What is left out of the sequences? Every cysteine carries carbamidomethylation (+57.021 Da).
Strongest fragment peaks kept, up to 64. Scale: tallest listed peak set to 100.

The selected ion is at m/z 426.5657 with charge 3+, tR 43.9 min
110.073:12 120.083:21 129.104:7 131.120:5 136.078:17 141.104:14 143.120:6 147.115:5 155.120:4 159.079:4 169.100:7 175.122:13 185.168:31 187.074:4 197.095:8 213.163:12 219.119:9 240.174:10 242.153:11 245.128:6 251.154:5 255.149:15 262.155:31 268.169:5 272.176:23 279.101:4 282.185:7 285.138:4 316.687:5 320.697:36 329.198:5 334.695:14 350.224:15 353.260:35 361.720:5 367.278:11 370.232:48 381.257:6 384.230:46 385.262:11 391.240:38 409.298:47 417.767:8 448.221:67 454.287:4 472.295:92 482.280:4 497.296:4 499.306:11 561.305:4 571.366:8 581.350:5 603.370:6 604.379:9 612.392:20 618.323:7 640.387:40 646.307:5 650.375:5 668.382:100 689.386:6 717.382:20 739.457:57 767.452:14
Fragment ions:
175.122,y1 +R
262.155,y2 +S
448.221,y4 +GE
561.305,y5 +I
618.323,y6 +G
213.163,b2 +VL
350.224,b3 +H
497.296,b4 +F
717.382,b6 +YG
245.128,y2-NH3
185.168,a2
689.386,a6
110.073,imm. H
120.083,imm. F
136.078,imm. Y
Top candidate: VLHFYGIGESR
Chance of being right: 99%
Modifications: none | Formula: C59H88N16O16 | Theoretical neutral mass: 1276.6564 Da | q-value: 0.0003 | Protein's organism: Brochothrix thermosphacta | Observed mass: 1276.675 Da

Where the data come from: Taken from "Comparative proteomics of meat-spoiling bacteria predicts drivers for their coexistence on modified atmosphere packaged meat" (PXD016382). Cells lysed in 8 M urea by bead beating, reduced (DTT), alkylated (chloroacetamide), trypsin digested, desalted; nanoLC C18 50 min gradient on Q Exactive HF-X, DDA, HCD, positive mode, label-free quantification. Sample conditions: material: bacterial cells; medium: meat simulation medium; time: exponential growth phase. The digestion used trypsin. Measured on Q Exactive HF-X (HCD).